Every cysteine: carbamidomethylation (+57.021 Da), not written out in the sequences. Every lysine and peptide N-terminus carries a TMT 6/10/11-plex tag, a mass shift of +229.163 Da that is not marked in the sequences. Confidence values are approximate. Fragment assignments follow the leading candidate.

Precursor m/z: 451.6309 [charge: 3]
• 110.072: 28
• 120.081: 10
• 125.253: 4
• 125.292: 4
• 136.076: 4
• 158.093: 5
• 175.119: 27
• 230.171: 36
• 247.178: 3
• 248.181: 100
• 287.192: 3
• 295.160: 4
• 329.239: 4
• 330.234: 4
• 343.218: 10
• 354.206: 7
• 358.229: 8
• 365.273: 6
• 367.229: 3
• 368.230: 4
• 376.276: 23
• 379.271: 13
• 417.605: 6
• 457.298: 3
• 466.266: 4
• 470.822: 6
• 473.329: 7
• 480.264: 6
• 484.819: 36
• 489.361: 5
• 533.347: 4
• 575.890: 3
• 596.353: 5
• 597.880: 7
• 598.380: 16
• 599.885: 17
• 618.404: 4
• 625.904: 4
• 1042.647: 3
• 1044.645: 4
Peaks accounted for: 175.12 -> y1, 596.35 -> y5, 287.19 -> b1, 379.27 -> b3 2+, 484.82 -> b5 2+, 533.35 -> b6 2+, 158.09 -> y1-NH3, 368.23 -> y3-NH3, 230.17 -> tag ion
Hits:
* GKIPNPIR, probable
* GKLPNPLR, outside chance
Mass alone cannot separate the I and L versions.
PTMs: only the fixed ones
Monoisotopic mass: 1351.8705 Da
Precursor mass error: +0.2 ppm
Matched intensity: 29%
Cleavages seen: 5 of 7
Observed mass: 1351.871 Da

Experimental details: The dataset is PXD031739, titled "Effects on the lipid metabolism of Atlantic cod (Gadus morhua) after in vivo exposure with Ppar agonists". Organism of origin: Gadus morhua. Experimental condition: material: liver. Protein cleavage by trypsin. Run on Q Exactive, fragmented with HCD.